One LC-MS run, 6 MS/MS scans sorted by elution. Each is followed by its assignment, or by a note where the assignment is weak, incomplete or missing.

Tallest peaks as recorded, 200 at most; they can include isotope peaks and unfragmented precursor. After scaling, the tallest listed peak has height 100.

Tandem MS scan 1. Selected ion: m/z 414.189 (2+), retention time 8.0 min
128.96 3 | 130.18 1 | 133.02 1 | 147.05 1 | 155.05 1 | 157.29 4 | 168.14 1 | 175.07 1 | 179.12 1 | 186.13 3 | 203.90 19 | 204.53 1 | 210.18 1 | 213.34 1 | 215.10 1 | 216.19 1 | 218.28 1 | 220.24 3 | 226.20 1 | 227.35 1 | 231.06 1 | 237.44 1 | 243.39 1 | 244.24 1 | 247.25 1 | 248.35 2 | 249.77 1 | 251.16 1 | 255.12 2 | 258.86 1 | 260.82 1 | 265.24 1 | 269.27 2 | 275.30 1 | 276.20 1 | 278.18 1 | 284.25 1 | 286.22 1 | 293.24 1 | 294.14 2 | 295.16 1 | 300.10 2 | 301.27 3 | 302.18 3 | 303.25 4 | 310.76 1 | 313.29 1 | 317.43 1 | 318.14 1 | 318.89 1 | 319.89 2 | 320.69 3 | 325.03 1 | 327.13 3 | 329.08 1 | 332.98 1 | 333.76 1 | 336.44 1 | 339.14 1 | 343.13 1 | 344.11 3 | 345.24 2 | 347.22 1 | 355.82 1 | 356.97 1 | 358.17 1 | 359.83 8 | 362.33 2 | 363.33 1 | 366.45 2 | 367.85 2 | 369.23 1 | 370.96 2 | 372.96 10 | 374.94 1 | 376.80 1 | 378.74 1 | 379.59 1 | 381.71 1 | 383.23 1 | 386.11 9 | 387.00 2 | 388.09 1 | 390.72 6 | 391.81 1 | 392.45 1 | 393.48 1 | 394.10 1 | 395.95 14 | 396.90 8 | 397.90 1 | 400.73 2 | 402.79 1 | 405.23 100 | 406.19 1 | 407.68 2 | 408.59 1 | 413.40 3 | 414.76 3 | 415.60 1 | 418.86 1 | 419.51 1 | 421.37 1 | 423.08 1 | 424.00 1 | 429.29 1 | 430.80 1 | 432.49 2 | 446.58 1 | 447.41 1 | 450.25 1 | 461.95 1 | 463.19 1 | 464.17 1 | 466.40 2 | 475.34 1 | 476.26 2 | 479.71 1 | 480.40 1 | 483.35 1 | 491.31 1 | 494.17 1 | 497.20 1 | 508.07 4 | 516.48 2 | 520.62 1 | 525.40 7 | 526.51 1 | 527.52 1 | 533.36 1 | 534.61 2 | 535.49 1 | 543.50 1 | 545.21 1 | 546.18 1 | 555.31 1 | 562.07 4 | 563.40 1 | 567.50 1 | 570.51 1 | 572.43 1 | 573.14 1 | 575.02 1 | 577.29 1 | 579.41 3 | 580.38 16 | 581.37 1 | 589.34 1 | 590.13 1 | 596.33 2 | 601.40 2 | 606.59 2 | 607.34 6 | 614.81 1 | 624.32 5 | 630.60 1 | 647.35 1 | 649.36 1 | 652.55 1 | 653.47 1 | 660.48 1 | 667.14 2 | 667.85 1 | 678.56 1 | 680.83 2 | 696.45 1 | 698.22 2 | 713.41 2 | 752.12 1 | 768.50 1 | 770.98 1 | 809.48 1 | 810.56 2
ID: C(cam)SNYVGK (0.99)
Formula: C34H54N10O12S
Share of listed intensity explained: 37%
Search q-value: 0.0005
Assigned peaks: 405.23 parent-H2O^2+; 580.38 y5; 607.34 b5-NH3; 624.32 b5; 303.25 y3; 344.11 b3-H2O; 220.24 a2; 186.13 y2-H2O; 466.40 y4; 581.37 y5 M+1

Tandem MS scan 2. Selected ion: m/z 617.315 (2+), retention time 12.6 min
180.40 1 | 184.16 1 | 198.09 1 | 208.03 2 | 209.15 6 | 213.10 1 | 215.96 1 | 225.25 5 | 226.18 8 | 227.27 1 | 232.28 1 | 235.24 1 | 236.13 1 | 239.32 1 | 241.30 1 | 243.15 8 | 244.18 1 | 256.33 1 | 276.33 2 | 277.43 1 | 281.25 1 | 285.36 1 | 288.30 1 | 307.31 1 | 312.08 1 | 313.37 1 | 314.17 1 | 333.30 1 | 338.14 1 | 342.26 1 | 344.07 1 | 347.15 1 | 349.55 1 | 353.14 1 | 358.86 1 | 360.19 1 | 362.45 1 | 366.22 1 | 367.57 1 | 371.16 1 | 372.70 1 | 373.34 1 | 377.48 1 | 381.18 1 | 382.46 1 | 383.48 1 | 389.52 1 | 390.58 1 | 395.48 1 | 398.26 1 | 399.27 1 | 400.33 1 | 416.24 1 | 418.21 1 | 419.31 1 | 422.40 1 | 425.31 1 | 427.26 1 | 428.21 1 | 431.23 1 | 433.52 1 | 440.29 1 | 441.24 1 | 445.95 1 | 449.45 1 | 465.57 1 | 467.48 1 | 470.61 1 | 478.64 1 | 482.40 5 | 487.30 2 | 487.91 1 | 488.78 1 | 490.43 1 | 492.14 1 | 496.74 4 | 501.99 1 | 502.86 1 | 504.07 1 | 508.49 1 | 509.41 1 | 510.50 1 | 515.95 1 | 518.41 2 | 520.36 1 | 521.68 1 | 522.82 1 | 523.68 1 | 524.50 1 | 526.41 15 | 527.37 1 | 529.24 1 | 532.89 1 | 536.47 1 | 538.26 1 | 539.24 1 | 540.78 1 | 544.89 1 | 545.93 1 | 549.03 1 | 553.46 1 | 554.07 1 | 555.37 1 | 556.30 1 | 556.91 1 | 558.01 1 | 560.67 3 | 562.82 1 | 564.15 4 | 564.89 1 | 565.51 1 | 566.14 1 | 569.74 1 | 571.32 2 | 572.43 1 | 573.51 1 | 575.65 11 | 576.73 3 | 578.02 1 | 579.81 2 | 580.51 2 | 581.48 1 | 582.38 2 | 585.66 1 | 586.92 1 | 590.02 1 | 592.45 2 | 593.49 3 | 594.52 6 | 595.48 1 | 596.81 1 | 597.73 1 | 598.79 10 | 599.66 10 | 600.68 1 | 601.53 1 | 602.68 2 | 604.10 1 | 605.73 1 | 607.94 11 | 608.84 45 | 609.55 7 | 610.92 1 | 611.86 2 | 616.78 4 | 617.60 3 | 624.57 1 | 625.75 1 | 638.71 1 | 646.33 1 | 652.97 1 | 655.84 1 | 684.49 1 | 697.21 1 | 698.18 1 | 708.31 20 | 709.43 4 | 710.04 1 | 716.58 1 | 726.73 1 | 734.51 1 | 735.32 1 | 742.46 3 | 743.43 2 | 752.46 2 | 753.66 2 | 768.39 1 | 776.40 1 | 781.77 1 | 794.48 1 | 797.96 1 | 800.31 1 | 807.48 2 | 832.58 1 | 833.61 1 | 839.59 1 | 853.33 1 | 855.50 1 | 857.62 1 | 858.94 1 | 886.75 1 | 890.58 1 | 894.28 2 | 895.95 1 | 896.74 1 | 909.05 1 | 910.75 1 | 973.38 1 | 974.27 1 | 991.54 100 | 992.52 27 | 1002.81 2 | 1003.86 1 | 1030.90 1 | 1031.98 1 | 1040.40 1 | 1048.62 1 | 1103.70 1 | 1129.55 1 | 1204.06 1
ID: NKPSVPESGYR (0.99)
Formula: C53H84N16O18
Share of listed intensity explained: 45%
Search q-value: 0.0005
Assigned peaks: 991.54 y9; 992.52 y9 M+1; 708.31 y6; 526.41 b5; 226.18 b2-NH3; 243.15 b2; 225.25 b2-H2O; 482.40 y4; 709.43 y6 M+1; 593.49 y5-H2O; 560.67 y10^2+; 752.46 b7; 807.48 y7; 527.37 b5 M+1

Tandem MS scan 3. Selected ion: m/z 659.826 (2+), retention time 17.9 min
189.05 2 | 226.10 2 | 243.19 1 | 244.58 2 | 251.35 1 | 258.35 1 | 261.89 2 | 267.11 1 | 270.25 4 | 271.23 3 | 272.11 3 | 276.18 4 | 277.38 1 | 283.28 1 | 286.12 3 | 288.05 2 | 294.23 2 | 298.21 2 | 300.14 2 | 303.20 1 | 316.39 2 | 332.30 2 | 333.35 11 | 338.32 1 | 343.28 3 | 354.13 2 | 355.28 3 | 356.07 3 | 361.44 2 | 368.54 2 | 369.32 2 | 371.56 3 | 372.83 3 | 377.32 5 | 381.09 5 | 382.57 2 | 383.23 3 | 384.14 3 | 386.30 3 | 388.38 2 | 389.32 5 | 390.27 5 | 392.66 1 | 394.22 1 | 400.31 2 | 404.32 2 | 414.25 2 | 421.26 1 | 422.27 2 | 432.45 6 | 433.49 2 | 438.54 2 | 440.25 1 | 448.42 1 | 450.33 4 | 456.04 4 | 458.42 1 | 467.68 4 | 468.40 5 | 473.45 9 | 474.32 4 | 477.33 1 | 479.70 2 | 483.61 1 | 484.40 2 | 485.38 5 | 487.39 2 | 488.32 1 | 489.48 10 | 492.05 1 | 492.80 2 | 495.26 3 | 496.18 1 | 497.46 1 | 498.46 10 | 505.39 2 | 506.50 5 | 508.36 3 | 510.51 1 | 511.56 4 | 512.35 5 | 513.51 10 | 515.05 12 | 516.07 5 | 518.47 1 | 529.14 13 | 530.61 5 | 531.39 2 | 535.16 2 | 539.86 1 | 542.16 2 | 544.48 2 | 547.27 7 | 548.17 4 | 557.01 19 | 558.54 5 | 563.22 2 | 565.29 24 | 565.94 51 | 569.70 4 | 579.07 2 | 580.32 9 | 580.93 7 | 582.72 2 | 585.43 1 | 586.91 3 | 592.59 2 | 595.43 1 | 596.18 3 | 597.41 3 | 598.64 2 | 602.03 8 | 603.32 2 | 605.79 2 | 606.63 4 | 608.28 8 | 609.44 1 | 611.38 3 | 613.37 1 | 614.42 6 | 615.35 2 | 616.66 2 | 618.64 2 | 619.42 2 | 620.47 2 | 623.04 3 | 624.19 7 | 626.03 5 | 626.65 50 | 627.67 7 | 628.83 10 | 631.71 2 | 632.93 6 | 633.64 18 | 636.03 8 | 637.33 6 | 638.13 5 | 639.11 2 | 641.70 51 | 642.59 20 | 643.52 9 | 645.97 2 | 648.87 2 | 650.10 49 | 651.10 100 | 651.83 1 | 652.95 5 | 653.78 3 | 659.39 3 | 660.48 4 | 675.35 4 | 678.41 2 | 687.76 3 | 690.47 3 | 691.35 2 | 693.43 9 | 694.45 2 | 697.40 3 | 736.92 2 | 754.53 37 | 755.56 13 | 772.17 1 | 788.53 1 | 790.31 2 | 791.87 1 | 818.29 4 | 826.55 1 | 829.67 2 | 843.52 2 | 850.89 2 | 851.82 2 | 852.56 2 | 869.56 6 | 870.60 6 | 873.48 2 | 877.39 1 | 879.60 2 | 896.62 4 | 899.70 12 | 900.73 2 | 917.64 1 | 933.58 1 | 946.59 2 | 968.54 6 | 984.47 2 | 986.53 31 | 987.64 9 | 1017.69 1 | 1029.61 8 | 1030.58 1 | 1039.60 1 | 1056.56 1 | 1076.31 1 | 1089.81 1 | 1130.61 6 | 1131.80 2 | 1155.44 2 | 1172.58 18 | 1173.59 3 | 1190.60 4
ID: STTC(cam)DKPPVWK (0.99)
Formula: C58H91N15O18S
Share of listed intensity explained: 39%
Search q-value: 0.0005
Assigned peaks: 651.10 parent-H2O^2+; 565.94 y9^2+; 626.65 y5; 754.53 y6; 986.53 b9; 565.29 b5; 557.01 y9-H2O^2+; 1172.58 b10; 755.56 y6 M+1; 333.35 y2; 987.64 b9 M+1; 693.43 b6; 1029.61 y8; 547.27 b5-H2O; 627.67 y5 M+1; 1130.61 y9; 968.54 b9-H2O; 512.35 y4-NH3; 675.35 b6-H2O; 1173.59 b10 M+1; 1131.80 y9 M+1; 694.45 b6 M+1; 1030.58 y8 M+1

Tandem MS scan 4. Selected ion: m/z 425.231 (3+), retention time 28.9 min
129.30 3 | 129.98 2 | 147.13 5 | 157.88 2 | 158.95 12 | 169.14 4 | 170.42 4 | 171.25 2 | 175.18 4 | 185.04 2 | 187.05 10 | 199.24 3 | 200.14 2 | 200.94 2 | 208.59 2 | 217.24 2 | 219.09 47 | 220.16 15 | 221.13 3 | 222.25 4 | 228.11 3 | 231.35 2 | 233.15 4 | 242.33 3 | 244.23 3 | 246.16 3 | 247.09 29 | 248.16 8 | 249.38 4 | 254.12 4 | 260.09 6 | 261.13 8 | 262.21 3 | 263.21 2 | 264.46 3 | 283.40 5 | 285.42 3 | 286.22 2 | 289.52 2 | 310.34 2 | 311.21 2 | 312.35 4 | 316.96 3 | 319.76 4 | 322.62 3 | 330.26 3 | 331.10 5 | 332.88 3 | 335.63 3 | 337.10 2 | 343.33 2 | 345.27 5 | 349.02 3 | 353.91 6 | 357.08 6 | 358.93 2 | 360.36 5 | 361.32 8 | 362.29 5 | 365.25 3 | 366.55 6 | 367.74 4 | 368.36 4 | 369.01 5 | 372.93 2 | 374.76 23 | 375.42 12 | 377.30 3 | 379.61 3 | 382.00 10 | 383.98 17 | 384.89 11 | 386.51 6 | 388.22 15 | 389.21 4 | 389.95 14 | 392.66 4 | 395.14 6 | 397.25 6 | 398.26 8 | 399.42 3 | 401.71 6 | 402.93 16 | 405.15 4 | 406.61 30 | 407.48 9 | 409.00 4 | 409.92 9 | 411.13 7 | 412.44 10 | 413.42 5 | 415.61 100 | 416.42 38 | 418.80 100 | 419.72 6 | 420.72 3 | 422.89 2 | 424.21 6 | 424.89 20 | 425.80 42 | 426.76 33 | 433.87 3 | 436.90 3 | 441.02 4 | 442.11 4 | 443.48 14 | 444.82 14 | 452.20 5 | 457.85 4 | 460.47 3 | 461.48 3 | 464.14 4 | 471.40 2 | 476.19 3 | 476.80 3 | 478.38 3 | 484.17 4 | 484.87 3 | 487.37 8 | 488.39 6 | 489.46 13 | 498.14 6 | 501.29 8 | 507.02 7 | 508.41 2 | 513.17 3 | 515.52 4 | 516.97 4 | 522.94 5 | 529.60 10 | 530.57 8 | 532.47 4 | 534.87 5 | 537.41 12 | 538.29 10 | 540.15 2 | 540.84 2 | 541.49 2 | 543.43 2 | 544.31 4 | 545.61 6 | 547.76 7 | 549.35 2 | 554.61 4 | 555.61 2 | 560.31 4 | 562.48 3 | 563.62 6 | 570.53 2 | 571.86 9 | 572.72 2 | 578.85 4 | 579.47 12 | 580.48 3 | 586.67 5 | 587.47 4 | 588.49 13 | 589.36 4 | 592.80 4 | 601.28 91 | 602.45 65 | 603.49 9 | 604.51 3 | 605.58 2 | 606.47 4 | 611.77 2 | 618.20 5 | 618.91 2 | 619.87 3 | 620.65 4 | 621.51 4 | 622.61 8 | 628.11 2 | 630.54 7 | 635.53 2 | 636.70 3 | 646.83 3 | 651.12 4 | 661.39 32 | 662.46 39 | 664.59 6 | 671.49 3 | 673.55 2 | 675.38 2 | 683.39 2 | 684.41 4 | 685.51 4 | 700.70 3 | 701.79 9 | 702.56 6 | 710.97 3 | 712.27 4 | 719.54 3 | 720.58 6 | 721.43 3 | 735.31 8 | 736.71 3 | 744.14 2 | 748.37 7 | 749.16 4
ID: no reliable match

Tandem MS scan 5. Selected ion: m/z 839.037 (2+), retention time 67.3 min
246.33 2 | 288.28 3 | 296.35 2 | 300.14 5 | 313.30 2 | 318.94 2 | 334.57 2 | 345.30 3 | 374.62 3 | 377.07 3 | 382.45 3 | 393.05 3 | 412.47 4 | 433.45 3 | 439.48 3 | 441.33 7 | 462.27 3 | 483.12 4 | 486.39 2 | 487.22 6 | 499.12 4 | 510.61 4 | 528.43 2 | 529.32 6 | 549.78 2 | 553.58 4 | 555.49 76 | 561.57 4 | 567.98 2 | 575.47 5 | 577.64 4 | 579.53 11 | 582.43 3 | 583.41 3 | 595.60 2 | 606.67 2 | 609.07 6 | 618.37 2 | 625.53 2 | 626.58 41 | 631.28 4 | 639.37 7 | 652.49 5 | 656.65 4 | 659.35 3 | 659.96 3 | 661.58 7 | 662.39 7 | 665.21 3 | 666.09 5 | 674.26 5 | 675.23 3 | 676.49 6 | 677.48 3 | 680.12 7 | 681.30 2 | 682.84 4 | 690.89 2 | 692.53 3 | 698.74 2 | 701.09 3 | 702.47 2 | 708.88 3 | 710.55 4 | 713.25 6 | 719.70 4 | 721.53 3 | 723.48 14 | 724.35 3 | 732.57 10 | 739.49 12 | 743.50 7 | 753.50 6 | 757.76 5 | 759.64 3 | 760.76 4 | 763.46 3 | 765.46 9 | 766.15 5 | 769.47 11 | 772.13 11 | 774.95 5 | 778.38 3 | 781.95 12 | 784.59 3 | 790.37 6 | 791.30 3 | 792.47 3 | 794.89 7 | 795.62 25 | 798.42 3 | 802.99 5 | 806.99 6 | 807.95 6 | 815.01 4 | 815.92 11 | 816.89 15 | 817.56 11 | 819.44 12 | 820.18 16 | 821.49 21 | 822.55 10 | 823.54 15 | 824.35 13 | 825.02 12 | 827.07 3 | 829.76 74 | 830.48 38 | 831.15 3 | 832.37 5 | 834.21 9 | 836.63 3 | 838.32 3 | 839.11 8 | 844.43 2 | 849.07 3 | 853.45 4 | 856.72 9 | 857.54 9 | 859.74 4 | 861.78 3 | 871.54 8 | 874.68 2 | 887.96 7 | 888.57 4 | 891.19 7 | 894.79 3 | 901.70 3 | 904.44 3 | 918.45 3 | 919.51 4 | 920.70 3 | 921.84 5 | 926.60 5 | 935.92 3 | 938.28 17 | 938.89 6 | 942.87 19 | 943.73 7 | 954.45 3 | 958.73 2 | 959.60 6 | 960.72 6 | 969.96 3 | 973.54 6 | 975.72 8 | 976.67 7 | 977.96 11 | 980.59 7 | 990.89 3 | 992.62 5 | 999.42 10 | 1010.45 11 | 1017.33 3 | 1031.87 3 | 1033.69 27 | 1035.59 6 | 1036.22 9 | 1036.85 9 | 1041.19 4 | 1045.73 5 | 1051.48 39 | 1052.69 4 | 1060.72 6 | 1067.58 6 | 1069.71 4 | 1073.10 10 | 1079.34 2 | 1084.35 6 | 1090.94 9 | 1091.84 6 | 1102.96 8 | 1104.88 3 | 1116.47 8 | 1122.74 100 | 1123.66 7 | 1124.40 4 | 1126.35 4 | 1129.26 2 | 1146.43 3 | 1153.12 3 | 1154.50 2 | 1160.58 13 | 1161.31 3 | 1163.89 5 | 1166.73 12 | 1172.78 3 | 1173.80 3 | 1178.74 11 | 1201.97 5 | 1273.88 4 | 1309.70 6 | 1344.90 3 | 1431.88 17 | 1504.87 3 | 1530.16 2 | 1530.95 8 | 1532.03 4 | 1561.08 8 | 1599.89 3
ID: IANLALAGLTLAPLVVK (0.90)
Formula: C79H141N19O20
Share of listed intensity explained: 31%
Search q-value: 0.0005
Assigned peaks: 1122.74 b12; 555.49 y5; 829.76 parent-H2O^2+; 626.58 y6; 1051.48 b11; 1033.69 b11-H2O; 1431.88 b15; 823.54 y8-NH3; 819.44 b9-H2O; 739.49 y7; 1010.45 y10; 579.53 b6-NH3; 1530.95 b16; 1123.66 b12 M+1; 639.37 a7; 1532.03 b16 M+1; 345.30 y3

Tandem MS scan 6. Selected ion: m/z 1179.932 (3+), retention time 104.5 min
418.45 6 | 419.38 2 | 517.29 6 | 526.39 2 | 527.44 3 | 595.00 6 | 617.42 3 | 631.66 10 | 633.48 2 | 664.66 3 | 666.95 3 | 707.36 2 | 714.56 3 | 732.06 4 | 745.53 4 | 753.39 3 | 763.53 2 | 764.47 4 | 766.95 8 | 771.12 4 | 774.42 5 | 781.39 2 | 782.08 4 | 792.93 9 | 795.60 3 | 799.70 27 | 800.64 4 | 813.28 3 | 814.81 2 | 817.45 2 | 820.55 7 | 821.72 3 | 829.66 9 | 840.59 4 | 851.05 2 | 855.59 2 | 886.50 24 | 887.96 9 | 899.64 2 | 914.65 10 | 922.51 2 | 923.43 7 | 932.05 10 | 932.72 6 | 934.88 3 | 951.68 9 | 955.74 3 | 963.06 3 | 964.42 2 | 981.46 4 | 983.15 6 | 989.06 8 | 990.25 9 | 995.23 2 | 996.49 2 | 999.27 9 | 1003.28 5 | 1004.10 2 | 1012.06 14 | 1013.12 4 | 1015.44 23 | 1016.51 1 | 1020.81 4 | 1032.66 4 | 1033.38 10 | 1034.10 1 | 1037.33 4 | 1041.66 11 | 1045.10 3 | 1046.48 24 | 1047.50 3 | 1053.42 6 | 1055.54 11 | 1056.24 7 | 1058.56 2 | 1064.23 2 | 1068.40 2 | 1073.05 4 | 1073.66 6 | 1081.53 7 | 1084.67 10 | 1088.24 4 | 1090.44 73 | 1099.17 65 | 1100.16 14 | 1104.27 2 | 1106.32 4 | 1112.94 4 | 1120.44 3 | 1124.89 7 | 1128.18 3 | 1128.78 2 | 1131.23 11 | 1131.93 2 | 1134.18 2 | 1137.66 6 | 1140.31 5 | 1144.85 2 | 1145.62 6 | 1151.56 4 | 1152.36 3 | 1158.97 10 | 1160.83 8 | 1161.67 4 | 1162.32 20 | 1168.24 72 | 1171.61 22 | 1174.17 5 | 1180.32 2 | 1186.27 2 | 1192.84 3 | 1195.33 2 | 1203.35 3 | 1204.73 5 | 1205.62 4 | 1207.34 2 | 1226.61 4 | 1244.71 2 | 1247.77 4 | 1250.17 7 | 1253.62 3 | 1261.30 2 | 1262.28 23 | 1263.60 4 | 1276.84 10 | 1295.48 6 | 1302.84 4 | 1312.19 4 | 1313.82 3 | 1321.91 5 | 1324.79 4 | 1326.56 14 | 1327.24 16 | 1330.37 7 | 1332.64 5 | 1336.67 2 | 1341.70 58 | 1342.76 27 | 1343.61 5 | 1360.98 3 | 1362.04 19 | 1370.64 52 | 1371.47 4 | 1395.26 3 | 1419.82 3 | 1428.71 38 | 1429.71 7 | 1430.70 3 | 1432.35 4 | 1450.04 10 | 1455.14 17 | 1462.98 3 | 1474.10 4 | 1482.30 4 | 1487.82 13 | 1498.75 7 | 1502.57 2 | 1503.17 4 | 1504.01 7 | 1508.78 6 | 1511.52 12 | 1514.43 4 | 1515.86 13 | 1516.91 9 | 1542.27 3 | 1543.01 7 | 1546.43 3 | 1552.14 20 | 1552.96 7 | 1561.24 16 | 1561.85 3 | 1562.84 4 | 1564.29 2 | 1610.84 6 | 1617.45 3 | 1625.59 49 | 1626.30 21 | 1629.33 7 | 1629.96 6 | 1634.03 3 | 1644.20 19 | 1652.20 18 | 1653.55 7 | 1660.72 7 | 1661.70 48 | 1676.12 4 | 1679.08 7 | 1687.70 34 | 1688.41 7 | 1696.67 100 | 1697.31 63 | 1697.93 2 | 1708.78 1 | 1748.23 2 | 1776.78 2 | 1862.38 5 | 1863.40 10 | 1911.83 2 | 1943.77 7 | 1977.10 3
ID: WTPVHTVESIVLSIISM(ox)LSSPNDESPANVEAAK (0.95)
Formula: C155H249N39O53S
Share of listed intensity explained: 38%
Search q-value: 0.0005
Assigned peaks: 1696.67 b32^2+; 1090.44 b20-H2O^2+; 1099.17 b20^2+; 1341.70 y13; 1370.64 b25^2+; 1625.59 b30^2+; 1428.71 y14; 1342.76 y13 M+1; 886.50 y9; 1262.28 b23^2+; 1015.44 y10; 1626.30 y31^2+; 1561.24 b29^2+; 1012.06 b18^2+; 1326.56 b24^2+; 1515.86 y15; 1511.52 b28^2+; 1055.54 b19^2+; 932.05 y18^2+; 1516.91 y15 M+1; 1498.75 y15-NH3; 1429.71 y14 M+1; 517.29 y5; 1226.61 y12-H2O; 1562.84 b14; 1045.10 y20^2+; 1244.71 y12; 1016.51 y10 M+1

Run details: Sample details: organism: Glycine max. The protein sample was treated with trypsin for digestion. The instrument was LTQ Orbitrap. The fragment scans are low resolution (about ±0.5 m/z).